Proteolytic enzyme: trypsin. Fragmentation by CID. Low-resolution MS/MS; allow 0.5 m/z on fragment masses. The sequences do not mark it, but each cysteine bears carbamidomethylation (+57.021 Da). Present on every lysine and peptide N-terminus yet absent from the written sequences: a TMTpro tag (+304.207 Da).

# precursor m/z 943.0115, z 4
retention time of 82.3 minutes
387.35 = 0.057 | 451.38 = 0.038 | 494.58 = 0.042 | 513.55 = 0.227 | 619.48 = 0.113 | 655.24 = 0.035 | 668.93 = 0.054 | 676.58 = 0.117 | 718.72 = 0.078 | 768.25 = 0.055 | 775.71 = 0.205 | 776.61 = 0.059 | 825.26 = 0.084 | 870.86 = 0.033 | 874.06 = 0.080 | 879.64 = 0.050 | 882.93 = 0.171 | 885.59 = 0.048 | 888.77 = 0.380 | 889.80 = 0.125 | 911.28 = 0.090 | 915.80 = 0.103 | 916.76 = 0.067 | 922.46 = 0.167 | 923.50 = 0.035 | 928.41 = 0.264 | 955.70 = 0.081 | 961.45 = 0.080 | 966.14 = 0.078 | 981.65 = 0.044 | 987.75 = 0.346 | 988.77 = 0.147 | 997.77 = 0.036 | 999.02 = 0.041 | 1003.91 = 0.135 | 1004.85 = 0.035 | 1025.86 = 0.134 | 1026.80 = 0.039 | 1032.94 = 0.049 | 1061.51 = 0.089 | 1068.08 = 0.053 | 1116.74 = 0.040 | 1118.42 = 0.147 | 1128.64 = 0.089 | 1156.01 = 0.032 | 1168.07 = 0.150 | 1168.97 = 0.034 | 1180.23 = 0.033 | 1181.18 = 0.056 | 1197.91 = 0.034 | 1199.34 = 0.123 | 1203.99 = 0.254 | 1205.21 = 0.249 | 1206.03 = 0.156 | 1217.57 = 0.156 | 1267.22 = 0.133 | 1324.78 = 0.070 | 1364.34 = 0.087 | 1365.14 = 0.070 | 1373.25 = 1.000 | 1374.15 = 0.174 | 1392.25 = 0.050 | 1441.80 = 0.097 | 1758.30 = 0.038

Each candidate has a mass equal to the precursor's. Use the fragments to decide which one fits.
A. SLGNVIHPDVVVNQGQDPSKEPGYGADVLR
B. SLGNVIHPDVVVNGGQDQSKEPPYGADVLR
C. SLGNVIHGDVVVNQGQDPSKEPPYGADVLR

It is B, SLGNVIHPDVVVNGGQDQSKEPPYGADVLR.

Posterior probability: 0.99
Ions assigned: 387.35 -> y3, 987.75 -> y9, 494.58 -> y9(2+), 1116.74 -> y10, 1032.94 -> y16(2+), 1061.51 -> y17(2+), 1118.42 -> y18(2+), 1168.07 -> y19(2+), 1217.57 -> y20(2+), 915.80 -> y23(3+), 961.45 -> y24(3+), 676.58 -> b4, 775.71 -> b5, 888.77 -> b6, 1025.86 -> b7, 513.55 -> b7(2+), 619.48 -> b9(2+), 718.72 -> b11(2+), 768.25 -> b12(2+), 825.26 -> b13(2+), 1003.91 -> b17(2+), 928.41 -> b21(3+), 1128.64 -> b27(3+), 1199.34 -> b29(3+), 997.77 -> a7, 889.80 -> b6+i, 988.77 -> y9+i, 1026.80 -> b7+i